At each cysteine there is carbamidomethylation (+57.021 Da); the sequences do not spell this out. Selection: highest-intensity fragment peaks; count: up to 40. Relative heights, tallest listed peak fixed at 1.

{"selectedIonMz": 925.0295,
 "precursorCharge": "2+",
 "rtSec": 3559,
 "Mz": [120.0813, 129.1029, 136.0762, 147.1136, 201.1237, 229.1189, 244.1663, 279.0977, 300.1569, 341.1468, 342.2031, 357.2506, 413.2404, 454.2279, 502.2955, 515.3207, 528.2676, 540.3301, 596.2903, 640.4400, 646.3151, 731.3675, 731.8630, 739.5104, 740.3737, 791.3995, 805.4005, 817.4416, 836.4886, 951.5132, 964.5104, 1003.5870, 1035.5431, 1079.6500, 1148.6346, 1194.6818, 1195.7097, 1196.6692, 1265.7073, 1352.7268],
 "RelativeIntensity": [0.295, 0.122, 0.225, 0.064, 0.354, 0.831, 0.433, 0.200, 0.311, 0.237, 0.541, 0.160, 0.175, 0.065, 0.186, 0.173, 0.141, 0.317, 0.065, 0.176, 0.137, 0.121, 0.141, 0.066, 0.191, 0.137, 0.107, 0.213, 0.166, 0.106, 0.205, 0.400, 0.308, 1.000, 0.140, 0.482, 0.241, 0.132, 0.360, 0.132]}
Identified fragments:
y1+ +K 147.11
y2+ +P 244.17
y3+ +L 357.25
y6+ +GLL 640.44
y7+ +V 739.51
y10+ +PQD 1079.65
y10++ 540.33
y11+ +D 1194.68
y12+ +A 1265.71
y1-H2O+ 129.10
b4-NH3+ 341.15
b5-NH3+ 454.23
internal-LAD 300.16
internal-DLL 342.20
internal-DLLA 413.24
Likeliest peptide: GGKDLLADPQDVGLLLPK (90%)
Modified residues: none; Elemental formula: C83H141N21O26; Monoisotopic mass: 1848.0357 Da; Precursor error: +4.7 ppm; Explained intensity: 46%; Source protein: Gastric triacylglycerol lipase (LIPF, P07098); Residues: 340-357; Organism: Homo sapiens; Neutral mass: 1848.044 Da; Order not fixed by the main ion series: G1-L6, P9-D11, G13-L15
Looks chimeric with: QLHYVGHSQGTTIGFIAFSTNPSLAK (3+, m/z 925.48): y5+ 515.32, y8+ 817.44, y9+ 964.51, y11+ 1148.63, y13+ 1352.73

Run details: The sample was obtained from Homo sapiens. The method of fragmentation was HCD.